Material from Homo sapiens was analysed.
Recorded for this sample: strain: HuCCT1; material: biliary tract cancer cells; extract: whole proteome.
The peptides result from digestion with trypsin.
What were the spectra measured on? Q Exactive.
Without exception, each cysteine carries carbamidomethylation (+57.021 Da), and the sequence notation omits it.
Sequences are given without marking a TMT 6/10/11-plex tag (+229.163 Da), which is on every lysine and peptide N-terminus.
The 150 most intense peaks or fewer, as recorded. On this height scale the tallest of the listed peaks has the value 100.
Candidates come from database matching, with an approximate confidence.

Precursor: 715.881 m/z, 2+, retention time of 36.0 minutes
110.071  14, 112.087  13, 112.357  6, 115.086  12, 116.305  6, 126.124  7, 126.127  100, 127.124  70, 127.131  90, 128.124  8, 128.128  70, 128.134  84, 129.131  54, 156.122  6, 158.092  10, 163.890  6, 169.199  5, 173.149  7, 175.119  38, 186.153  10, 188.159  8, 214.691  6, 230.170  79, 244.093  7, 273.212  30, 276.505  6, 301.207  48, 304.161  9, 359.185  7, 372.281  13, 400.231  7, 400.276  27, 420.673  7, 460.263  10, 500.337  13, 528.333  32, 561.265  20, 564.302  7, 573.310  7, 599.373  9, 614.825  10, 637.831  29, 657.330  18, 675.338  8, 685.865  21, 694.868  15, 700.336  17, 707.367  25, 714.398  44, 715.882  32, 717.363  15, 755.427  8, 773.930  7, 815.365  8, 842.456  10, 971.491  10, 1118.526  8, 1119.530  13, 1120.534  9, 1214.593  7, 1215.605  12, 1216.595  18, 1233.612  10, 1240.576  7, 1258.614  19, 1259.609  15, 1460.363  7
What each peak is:
112.087 imm(R-17)
126.124 reporter
126.127 reporter
127.124 reporter
127.131 reporter
128.124 reporter
128.128 reporter
128.134 reporter
129.131 reporter
158.092 y1-17
175.119 y1
230.170 tag ion
244.093 internal-DQ
273.212 a1
301.207 b1
304.161 y2
359.185 y5^2
372.281 a2
400.276 b2
460.263 y3
500.337 a3
528.333 b3
564.302 b8^2
599.373 b4
700.336 y5-17
707.367 p-17^2
715.882 p^2
815.365 y6-17
842.456 b6
971.491 b7
Proposed sequence: AVQADQERER
Probability correct: 99%
Calculated mass: 1429.7476 Da; Share of listed intensity explained: 68%; Protein's organism: Homo sapiens; Residues whose order the peaks leave open: none